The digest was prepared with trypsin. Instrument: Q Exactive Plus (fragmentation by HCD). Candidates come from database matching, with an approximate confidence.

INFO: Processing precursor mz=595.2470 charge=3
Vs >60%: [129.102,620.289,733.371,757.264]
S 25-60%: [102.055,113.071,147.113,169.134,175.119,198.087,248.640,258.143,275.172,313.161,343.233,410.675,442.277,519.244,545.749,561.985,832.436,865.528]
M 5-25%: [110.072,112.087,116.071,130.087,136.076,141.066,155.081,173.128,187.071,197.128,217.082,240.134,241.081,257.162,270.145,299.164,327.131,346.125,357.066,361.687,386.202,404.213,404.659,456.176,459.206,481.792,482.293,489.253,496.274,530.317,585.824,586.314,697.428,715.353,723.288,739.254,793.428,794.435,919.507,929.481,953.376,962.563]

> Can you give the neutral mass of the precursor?
A neutral mass of 1782.719 Da follows from (m/z − 1.00728) × 3.

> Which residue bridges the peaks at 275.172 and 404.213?
A residue mass of 129.043, that of glutamate (E), matches the observed gap of 129.041.

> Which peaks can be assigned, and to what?
102.055 Imm-E; 129.102 y1-H2O; 130.087 y1-NH3; 141.066 b2-H3PO4; 147.113 y1; 198.087 b3-H3PO4; 257.162 y2-H2O; 258.143 y2-NH3; 275.172 y2; 327.131 b4-H3PO4; 346.125 int TDE; 386.202 y3-H2O; 404.213 y3; 456.176 b5-H3PO4; 459.206 int LTDE; 519.244 y4; 620.289 y5; 715.353 y6-H2O; 733.371 y6; 757.264 b8-H3PO4; 832.436 y7; 929.481 y8; 953.376 b10-H3PO4

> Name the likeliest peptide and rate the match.
S(ph)AGEEEDGPVLTDEQK (confidence 0.99)

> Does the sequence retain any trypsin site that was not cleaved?
None.

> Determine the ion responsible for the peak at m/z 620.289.
m/z 620.289 is due to y5, that is, the last 5 residues (TDEQK), charge 1+.

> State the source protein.
ADP-ribosylation factor-like protein 6-interacting protein 4 (ARL6IP4, Q66PJ3), residues 148 to 163.

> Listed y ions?
y1, y2, y3, y4, y5, y6, y7 and y8.